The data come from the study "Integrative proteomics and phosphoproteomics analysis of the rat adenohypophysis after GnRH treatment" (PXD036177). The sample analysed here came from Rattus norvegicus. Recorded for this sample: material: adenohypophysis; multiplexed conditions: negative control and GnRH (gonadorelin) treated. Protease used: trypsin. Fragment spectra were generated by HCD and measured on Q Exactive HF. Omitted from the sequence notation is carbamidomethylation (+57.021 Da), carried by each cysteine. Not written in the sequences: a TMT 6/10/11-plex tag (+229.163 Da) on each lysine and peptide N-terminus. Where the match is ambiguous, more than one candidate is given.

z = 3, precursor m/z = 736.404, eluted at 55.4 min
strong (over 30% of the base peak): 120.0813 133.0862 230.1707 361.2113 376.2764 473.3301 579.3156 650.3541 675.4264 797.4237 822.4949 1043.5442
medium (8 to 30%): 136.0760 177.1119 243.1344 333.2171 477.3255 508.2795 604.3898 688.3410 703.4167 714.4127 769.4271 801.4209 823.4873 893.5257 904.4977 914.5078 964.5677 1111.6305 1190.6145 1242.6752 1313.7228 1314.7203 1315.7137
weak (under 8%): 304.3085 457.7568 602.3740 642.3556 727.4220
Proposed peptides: {"DVDELLEFINSTEPK": 0.99}
Monoisotopic mass: 2206.1775 Da
Intensity explained: 35%
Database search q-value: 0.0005
Source protein: Family with sequence similarity 193, member B (Fam193b, A0A8I6A731)
Protein positions: 467-481
Species: Rattus norvegicus
Residues the ladder does not order: D1-E4, N10-S11
Peaks accounted for: 120.0813 [immonium F] | 230.1707 [tag ion] | 376.2764 [y1] | 473.3301 [y2] | 602.3740 [y3] | 688.3410 [b4] | 703.4167 [y4] | 801.4209 [b5] | 904.4977 [y6] | 914.5078 [b6] | 1043.5442 [b7] | 1190.6145 [b8]
Looks chimeric with: MFAAFPTTK (2+, m/z 736.43): 477.3255 [y2] | 508.2795 [b2] | 579.3156 [b3] | 650.3541 [b4] | 675.4264 [y4] | 797.4237 [b5] | 822.4949 [y5] | 893.5257 [y6] | 964.5677 [y7] | 1111.6305 [y8]